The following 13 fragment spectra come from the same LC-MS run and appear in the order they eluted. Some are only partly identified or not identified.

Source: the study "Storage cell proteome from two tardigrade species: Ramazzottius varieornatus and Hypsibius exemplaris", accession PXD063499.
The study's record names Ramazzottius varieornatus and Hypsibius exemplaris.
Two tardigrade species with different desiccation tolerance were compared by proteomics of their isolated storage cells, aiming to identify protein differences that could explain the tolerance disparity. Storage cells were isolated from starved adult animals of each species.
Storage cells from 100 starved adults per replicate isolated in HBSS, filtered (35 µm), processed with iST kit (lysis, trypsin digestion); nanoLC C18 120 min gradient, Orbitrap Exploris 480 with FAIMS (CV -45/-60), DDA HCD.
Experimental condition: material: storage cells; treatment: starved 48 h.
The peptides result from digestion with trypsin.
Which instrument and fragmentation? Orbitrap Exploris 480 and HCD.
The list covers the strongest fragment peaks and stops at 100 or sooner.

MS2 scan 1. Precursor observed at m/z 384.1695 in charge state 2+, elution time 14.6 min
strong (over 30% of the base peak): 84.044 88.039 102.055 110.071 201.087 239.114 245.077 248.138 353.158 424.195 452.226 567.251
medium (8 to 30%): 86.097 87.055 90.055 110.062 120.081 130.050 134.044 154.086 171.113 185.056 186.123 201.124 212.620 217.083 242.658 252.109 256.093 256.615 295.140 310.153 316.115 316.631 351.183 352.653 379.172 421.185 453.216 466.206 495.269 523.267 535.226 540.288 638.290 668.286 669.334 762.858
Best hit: unknown
Measured neutral mass: 766.324 Da

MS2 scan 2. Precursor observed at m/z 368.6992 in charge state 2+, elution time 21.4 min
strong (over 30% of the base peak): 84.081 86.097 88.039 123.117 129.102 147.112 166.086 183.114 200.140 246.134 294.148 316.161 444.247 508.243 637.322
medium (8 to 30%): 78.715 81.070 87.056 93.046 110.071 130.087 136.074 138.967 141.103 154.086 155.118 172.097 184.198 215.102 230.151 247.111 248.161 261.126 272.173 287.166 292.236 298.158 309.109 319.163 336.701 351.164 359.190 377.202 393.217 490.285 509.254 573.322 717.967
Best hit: not identified
Measured neutral mass: 735.384 Da

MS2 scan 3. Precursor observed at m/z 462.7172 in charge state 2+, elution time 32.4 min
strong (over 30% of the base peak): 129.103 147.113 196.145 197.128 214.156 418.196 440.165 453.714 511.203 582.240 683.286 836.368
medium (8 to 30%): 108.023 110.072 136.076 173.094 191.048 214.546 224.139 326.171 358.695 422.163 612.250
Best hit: unassigned
Measured neutral mass: 923.420 Da

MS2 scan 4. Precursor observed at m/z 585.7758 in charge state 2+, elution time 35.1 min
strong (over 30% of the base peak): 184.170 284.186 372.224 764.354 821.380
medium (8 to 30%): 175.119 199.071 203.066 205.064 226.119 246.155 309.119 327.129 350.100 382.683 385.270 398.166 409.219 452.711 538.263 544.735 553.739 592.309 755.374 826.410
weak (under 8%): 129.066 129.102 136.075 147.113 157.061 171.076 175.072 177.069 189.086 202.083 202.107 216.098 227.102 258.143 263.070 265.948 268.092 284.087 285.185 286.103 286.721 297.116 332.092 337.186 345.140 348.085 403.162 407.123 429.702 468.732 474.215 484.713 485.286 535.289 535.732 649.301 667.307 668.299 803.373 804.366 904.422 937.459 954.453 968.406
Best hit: ESQAYGYPQK (prob. 99%)
Cleavages seen: 6 of 9 | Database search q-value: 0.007 | Measured neutral mass: 1169.537 Da | Order not fixed by the main ion series: E1-Q3, P8-Q9
What each peak is:
* 129.102 = y1-H2O
* 136.075 = imm Y
* 147.113 = y1
* 189.086 = a2
* 199.071 = b2-H2O
* 258.143 = y2-NH3
* 327.129 = b3-H2O
* 345.140 = b3
* 372.224 = y3
* 398.166 = b4-H2O
* 535.289 = y4
* 592.309 = y5
* 755.374 = y6
* 826.410 = y7

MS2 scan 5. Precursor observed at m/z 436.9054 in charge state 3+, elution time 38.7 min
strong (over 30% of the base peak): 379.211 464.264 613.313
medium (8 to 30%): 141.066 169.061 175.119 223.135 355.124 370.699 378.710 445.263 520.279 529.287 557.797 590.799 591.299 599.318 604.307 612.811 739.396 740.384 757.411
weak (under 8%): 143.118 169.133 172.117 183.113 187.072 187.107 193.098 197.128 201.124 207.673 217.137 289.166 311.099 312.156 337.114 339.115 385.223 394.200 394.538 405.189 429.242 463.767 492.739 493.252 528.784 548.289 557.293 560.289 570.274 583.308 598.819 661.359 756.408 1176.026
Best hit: no confident match
Measured neutral mass: 1307.694 Da

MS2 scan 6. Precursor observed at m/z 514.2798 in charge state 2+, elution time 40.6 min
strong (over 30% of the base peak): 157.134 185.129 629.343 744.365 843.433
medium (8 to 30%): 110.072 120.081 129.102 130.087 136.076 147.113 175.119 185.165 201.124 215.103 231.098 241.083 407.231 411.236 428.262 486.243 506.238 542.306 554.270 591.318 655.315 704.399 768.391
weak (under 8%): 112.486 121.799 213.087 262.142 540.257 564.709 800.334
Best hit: ALVDSNPGVR (prob. 98%)
Cleavages seen: 6 of 9 | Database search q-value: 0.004 | Measured neutral mass: 1026.545 Da | Order not fixed by the main ion series: A1-L2, P7-V9
What each peak is:
* 157.134 = a2
* 175.119 = y1
* 185.129 = b2
* 215.103 = int(VD)
* 411.236 = y4-NH3
* 428.262 = y4
* 542.306 = y5
* 629.343 = y6
* 744.365 = y7
* 843.433 = y8

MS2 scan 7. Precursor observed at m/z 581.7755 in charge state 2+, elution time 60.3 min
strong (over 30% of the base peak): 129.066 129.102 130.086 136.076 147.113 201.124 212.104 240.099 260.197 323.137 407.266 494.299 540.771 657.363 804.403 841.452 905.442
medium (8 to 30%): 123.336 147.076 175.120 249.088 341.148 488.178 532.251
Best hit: EQTM(ox)YSFIK (prob. 99%)
Cleavages seen: 7 of 8 | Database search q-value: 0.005 | Measured neutral mass: 1161.536 Da | Order not fixed by the main ion series: E1-Q2
What each peak is:
* 129.102 = y1-H2O
* 130.086 = y1-NH3
* 136.076 = imm Y
* 147.113 = y1
* 240.099 = b2-H2O
* 249.088 = int(TM(ox))
* 260.197 = y2
* 341.148 = b3-H2O
* 407.266 = y3
* 488.178 = b4-H2O
* 494.299 = y4
* 657.363 = y5
* 804.403 = y6
* 905.442 = y7

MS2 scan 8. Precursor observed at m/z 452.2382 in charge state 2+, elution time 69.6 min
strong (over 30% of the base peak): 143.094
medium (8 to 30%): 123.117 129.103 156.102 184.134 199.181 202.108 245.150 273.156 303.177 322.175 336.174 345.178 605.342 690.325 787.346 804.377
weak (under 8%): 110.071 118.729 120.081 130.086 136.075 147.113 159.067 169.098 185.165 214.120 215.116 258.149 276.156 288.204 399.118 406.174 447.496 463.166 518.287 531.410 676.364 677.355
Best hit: unassigned
Measured neutral mass: 902.462 Da

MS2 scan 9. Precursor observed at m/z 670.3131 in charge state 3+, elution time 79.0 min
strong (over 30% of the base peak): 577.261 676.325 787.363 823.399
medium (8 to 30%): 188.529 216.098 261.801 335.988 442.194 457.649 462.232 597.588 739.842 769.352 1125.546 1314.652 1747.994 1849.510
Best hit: TPNEPFTPSNTFVDESAR (prob. 90%)
Cleavages seen: 6 of 17 | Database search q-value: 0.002 | Measured neutral mass: 2007.917 Da | Order not fixed by the main ion series: T1-E4, P5-T7, P8-T11, E15-R18
What each peak is:
* 216.098 = int(NT)
* 442.194 = b4
* 462.232 = y4
* 577.261 = y5
* 676.325 = y6
* 769.352 = b7-H2O
* 787.363 = b7
* 823.399 = y7

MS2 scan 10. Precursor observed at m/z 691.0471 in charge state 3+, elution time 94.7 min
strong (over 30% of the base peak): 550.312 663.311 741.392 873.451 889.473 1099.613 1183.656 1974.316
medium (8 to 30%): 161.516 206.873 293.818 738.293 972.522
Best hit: YPQGVLTNVPIIIHTYDK (prob. 60%)
Measured neutral mass: 2070.119 Da
What each peak is:
* 550.312 = y9²⁺
* 663.311 = y5
* 741.392 = b7-H2O
* 873.451 = b8
* 889.473 = y7
* 972.522 = b9
* 1099.613 = y9

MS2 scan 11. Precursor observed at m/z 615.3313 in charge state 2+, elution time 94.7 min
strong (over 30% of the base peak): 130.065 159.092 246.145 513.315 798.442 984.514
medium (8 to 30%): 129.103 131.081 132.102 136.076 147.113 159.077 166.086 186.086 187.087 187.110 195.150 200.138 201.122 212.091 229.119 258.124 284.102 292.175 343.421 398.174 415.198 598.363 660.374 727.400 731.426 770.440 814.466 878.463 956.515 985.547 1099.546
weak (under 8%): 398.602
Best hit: KIQDLEAWNL (prob. 90%)
Cleavages seen: 5 of 9 | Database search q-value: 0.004 | Measured neutral mass: 1228.648 Da | Order not fixed by the main ion series: K1-L5
What each peak is:
* 132.102 = y1
* 159.092 = imm W
* 229.119 = y2-NH3
* 246.145 = y2
* 258.124 = int(AW)
* 415.198 = y3-NH3
* 598.363 = b5
* 727.400 = b6
* 770.440 = a7
* 798.442 = b7
* 984.514 = b8

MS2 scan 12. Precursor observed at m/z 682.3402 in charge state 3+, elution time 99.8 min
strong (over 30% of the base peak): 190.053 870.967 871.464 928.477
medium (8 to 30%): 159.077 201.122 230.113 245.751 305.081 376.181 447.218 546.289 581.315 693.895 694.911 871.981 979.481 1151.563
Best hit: (ac)-M(ox)DPEQPFRVDIIVANDK (prob. 90%)
Cleavages seen: 6 of 16 | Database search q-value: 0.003 | Measured neutral mass: 2043.999 Da | Order not fixed by the main ion series: P3-Q5, P6-I12, N15-K17
What each peak is:
* 190.053 = b1
* 305.081 = b2
* 376.181 = y3
* 447.218 = y4
* 546.289 = y5
* 693.895 = y12²⁺
* 870.967 = y15²⁺
* 871.464 = y15²⁺ isotope
* 928.477 = y16²⁺

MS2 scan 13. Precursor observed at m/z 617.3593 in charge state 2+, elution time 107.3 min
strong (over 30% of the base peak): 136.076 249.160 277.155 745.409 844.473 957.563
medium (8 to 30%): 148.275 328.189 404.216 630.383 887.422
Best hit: LYIVDLLQEK (prob. 98%)
Cleavages seen: 5 of 9 | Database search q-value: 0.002 | Measured neutral mass: 1232.704 Da | Order not fixed by the main ion series: L1-Y2, Q8-K10
What each peak is:
* 136.076 = imm Y
* 249.160 = a2
* 277.155 = b2
* 328.189 = int(IVD)
* 404.216 = y3
* 630.383 = y5
* 745.409 = y6
* 844.473 = y7
* 957.563 = y8